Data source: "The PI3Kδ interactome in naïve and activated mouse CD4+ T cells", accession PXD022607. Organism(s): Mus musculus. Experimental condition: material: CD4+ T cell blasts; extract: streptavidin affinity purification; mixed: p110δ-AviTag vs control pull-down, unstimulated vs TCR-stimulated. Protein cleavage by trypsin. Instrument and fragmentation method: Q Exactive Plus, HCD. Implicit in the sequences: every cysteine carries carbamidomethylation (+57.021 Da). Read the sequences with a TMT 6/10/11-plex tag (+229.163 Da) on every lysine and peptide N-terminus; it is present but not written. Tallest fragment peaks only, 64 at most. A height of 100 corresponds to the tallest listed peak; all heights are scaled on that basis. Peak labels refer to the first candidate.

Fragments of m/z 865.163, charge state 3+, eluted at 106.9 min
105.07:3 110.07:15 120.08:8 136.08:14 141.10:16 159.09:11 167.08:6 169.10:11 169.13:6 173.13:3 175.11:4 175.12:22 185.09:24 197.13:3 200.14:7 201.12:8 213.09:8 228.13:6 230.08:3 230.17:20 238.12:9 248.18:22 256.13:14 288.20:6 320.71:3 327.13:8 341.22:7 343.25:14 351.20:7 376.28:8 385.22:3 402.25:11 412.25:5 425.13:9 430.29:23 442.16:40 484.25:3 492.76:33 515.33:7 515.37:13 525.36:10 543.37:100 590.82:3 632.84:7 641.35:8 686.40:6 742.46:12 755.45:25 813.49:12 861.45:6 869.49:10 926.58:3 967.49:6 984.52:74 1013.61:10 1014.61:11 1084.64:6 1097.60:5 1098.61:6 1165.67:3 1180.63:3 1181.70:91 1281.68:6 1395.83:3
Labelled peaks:
mz,ion
141.10,internal PA-CO
169.10,internal PA
173.13,internal SL-CO
175.12,y1+
185.09,internal PD-CO
200.14,internal NL-CO
201.12,internal SL
213.09,internal PD
228.13,internal NL
230.08,internal DN
230.17,tag ion
238.12,internal PAS-H2O
256.13,internal PAS
288.20,y2+
327.13,internal PDN
341.22,internal NLI
343.25,b1+
385.22,y3-NH3+
402.25,y3+
412.25,internal IANL
430.29,b2+
442.16,internal PDND
515.33,y4+
515.37,a3+
525.36,b3-H2O+
543.37,b3+
742.46,y6+
755.45,b5+
813.49,y7+
869.49,b6+
926.58,y8+
967.49,b7-NH3+
984.52,b7+
1013.61,y9+
1014.61,y9+ isotope
1084.64,y10+
1097.60,b8+
1098.61,b8+ isotope
1180.63,b9-H2O+
1181.70,y11+
1281.68,b10-H2O+
1395.83,y13+
Candidates, best first:
1. LSLPDNDLTTLPASIANLINLR (confidence 99%)
Modified residues: only the fixed ones
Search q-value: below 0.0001
Measured neutral mass: 2592.467 Da
Residues whose order the peaks leave open: P4-D5, T10-L11, N17-L18